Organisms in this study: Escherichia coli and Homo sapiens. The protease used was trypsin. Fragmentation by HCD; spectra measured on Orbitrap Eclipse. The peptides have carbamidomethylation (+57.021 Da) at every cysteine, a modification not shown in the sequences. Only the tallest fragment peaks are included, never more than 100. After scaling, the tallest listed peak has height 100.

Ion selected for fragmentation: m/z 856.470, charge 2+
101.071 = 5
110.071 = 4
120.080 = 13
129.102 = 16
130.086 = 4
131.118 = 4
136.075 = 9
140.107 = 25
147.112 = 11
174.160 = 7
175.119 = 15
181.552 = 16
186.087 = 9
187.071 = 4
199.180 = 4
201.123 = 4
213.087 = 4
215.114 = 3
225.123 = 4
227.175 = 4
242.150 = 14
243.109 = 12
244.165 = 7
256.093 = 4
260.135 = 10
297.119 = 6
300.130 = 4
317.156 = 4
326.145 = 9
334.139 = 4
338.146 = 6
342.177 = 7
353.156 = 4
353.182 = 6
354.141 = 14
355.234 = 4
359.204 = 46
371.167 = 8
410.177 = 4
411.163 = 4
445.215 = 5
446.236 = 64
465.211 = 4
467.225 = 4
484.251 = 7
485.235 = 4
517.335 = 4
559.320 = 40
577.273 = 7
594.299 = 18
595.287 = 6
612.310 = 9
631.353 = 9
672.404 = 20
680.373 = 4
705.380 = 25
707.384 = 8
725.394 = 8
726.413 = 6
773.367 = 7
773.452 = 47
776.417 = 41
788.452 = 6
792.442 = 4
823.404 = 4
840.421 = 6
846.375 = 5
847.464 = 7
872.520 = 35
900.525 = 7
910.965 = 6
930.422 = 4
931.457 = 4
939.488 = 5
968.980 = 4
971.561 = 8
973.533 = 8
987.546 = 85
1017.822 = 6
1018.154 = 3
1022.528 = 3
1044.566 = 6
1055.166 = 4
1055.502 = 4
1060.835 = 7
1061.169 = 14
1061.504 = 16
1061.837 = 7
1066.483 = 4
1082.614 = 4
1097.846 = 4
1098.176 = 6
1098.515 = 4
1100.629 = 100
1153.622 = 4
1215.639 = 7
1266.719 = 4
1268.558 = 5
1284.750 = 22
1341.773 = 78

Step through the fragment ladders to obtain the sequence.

Precursor (2+) at m/z 856.470: neutral mass 1710.925 Da.

The y-ion series, read from the C-terminus, with a start of 19.018 (water plus a proton):
y1 175.119: +156.101 = R
y3 359.204: +184.085 = a gap that may be P + S (this step gives no order)
y4 446.236: +87.032 = S
y5 559.320: +113.084 = L/I
y6 672.404: +113.084 = L/I
y7 773.452: +101.048 = T
y8 872.520: +99.068 = V
y9 987.546: +115.026 = D
y10 1100.629: +113.083 = L/I
y(n) 1284.750: +184.121 = a gap that may be A + L/I (this step gives no order)
y(n) 1341.773: +57.023 = G
Last y -> MH+ (whole peptide): 370.16 = a stretch that the mass alone does not identify

b series, reading in from the N-terminus, initial value a proton (1.007):
b(n) 186.087: +185.080 = a gap that may be A + N, or G + Q (this step gives no order)
b(n) 243.109: +57.022 = G
b(n) 371.167: +128.058 = Q
b(n) 612.310: +241.143 = a gap that may be L/I + Q (this step gives no order)
b(n) 725.394: +113.084 = L/I
b(n) 840.421: +115.027 = D
b(n) 939.488: +99.067 = V
b(n) 1153.622: +214.134 = a gap that may be L/I + T (this step gives no order)

Reading, N- to C-terminus: {185.080}GQG{184.121}LDVTLLS{184.085}R (unresolved stretches are given as masses). I and L are not distinguished.

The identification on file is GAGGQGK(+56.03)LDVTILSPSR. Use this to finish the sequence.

Gap 185.080 -> GAG (185.080)
Gap 184.121 -> K(+56.03) (184.121)
Gap 184.085 -> PS (184.085)
Its calculated mass is 1710.926 Da, and the precursor gives 1710.925.

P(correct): 0.90
Ions assigned: 101.071 a2; 175.119 y1; 186.087 b3; 199.180 internal IL-CO; 201.123 internal VT; 215.114 a4; 227.175 internal IL; 242.150 internal GK(+56.03); 243.109 b4; 300.130 internal GGQG; 342.177 y3-NH3; 353.156 b5-H2O; 354.141 b5-NH3; 355.234 internal GK(+56.03)L; 359.204 y3; 371.167 b5; 410.177 b6-H2O; 411.163 b6-NH3; 446.236 y4; 559.320 y5; 594.299 b7-H2O; 595.287 b7-NH3; 612.310 b7; 672.404 y6; 707.384 b8-H2O; 725.394 b8; 726.413 y13-H2O++; 773.452 y7; 792.442 y15++; 840.421 b9; 847.464 p-H2O++; 872.520 y8; 939.488 b10; 987.546 y9; 1022.528 b11-H2O; 1082.614 y10-H2O; 1100.629 y10; 1153.622 b12; 1284.750 y11; 1341.773 y12